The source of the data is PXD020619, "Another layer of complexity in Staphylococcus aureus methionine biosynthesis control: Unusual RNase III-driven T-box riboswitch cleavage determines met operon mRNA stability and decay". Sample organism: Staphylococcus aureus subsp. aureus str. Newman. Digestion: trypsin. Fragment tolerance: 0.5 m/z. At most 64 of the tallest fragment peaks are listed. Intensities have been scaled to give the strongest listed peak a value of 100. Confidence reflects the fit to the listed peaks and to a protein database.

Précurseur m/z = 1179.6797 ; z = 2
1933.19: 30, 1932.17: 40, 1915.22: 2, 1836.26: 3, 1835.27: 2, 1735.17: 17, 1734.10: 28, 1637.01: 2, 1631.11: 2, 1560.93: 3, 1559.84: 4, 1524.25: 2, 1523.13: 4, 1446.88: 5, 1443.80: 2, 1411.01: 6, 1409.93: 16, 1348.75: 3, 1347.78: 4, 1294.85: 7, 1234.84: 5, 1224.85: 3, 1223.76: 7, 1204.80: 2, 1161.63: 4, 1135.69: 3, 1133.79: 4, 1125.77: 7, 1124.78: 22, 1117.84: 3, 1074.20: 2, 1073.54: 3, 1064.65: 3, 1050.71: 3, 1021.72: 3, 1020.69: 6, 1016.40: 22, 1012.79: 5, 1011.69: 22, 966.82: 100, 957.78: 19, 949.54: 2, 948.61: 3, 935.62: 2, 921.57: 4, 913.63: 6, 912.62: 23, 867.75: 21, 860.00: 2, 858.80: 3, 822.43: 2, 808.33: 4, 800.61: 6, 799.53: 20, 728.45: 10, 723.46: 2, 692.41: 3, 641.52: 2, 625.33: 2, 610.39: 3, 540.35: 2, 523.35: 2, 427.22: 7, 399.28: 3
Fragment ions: 540.35: y4 | 641.52: y5 +T | 728.45: y6 +S | 799.53: y7 +A | 912.62: y8 +I | 1011.69: y9 +V | 1124.78: y10 +I | 1223.76: y11 +V | 1294.85: y12 +A | 1409.93: y13 +D | 1637.01: y15 +NI | 1734.10: y16 +P | 867.75: y16++ | 1932.17: y18 +PT | 966.82: y18++ | 1016.40: y19++ +V | 625.33: b6 | 1064.65: b10 | 1135.69: b11 +A | 1234.84: b12 +V | 1347.78: b13 +I | 1446.88: b14 +V | 1559.84: b15 +I | 1631.11: b16 +A | 523.35: y4-NH3 | 957.78: y18-H2O++ | 399.28: a4 | 921.57: a9 | 800.61: y7 iso1 | 913.63: y8 iso1 | 1012.79: y9 iso1 | 1125.77: y10 iso1 | 1224.85: y11 iso1 | 1348.75: b13 iso1 | 1411.01: y13 iso1 | 1560.93: b15 iso1 | 1735.17: y16 iso1 | 1933.19: y18 iso1
Best candidate: VIDVPTPNIDAVIVIASTILER[+10.0083]
Estimated probability: 99%
Modifications: a heavy SILAC label on R22
Calculated mass: 2357.3445 Da
Explained intensity: 87%
Protein: 6-phosphogluconate dehydrogenase, decarboxylating (NWMN_2201, A0A0H3KID5)
Residues: 315-336
Organism: Staphylococcus aureus